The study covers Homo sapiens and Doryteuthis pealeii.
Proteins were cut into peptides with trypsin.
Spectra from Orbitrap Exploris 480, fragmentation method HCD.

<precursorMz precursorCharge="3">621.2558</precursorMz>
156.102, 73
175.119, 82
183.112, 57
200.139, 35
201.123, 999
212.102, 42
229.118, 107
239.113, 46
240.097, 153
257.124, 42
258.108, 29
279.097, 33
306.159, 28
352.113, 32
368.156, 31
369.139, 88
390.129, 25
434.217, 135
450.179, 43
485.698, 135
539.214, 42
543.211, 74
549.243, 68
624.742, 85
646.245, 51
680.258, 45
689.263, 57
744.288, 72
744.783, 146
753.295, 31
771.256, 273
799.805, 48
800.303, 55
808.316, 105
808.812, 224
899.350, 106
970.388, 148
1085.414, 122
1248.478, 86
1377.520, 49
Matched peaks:
175.119 → y1
306.159 → y2
434.217 → y3
549.243 → y4
771.256 → y5
899.350 → y6
450.179 → y6++
970.388 → y7
485.698 → y7++
1085.414 → y8
543.211 → y8++
1248.478 → y9
624.742 → y9++
1377.520 → y10
689.263 → y10++
753.295 → y11++
229.118 → b2
680.258 → y10-H2O++
744.288 → y11-H2O++
744.783 → y11-NH3++
808.316 → y12-H2O++
808.812 → y12-NH3++
201.123 → a2
200.139 → internal AK
240.097 → internal QE-H2O
257.124 → internal QQ
258.108 → internal QE
279.097 → internal YD
What it could be:
  DIQQEYDAKC[Cysteinyl]DQMR | 90%
Modifications: cysteinylation on C10; Theoretical neutral mass: 1860.7441 Da; Intensity explained: 86%; Precursor neutral mass: 1860.746 Da